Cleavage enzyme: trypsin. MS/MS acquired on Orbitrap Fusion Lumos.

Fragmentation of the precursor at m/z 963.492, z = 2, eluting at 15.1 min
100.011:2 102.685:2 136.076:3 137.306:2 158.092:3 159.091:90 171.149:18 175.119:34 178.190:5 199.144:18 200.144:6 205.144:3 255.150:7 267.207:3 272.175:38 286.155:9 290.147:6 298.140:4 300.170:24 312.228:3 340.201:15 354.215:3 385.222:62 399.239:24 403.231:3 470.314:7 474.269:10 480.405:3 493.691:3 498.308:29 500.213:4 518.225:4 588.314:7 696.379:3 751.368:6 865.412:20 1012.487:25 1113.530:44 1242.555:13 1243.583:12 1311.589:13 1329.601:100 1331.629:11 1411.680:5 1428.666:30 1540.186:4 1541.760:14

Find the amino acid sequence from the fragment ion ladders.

Precursor m/z 963.492, charge 2+, neutral mass 1924.969 Da.

The y series is read from the C-terminus and starts from water plus a proton (19.018):
y1 175.119: +156.101 = R
y2 290.147: +115.028 = D
y3 403.231: +113.084 = L/I
y4 474.269: +71.038 = A
y5 588.314: +114.045 = N
y6 751.368: +163.054 = Y
y7 865.412: +114.044 = N
y8 1012.487: +147.075 = F
y9 1113.530: +101.043 = T
y10 1242.555: +129.025 = E
y11 1329.601: +87.046 = S
y12 1428.666: +99.065 = V
y13 1541.760: +113.094 = L/I
Step from the final y ion to the whole peptide (MH+): 384.22 = residues left unassigned

b ladder as read from the N-terminus, with a proton (1.007) as the base:
b2 199.144: +198.137 = tentatively V + V
b3 385.222: +186.078 = W
b4 498.308: +113.086 = L/I

What the steps support is <gap 198.137>WLVSETFNYNALDR; they leave the rest open. Each L may be isoleucine.

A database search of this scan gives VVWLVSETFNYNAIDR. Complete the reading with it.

VV weighs 198.137, for the gap of 198.137.
The peptide's calculated mass is 1924.968 Da.

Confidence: 99%
Annotated peaks: 136.076 immonium Y | 158.092 y1-NH3 | 159.091 immonium W | 171.149 a2 | 175.119 y1 | 199.144 b2 | 272.175 int(WL-CO) | 286.155 int(VW) | 290.147 y2 | 300.170 int(WL) | 385.222 b3 | 399.239 int(VWL) | 403.231 y3 | 470.314 a4 | 474.269 y4 | 498.308 b4 | 588.314 y5 | 751.368 y6 | 865.412 y7 | 1012.487 y8 | 1113.530 y9 | 1242.555 y10 | 1311.589 y11-H2O | 1329.601 y11 | 1428.666 y12 | 1541.760 y13